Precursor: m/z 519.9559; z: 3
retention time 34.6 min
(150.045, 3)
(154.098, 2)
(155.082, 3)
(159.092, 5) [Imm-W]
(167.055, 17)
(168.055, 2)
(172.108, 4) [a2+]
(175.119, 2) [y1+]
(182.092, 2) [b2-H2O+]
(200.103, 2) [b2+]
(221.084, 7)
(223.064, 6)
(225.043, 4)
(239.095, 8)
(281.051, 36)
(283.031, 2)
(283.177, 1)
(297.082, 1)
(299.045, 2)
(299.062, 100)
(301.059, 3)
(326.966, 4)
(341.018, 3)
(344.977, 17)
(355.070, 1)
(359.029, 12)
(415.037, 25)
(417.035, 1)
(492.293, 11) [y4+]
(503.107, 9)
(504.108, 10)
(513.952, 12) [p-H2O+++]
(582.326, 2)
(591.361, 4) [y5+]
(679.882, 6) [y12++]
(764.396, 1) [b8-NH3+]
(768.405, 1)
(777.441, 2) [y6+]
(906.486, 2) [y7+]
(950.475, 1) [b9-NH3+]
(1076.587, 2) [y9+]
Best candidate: QAPGKGLEWVGFIR (confident)
Molecular formula: C73H112N20O18 | Bond coverage: 7 of 13 | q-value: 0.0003 | Stretches of unproven order: Q1-A2, P3-K5, G6-L7, G11-I13

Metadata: Sample details: material: plasma. The digesting enzyme was trypsin. These are HCD spectra.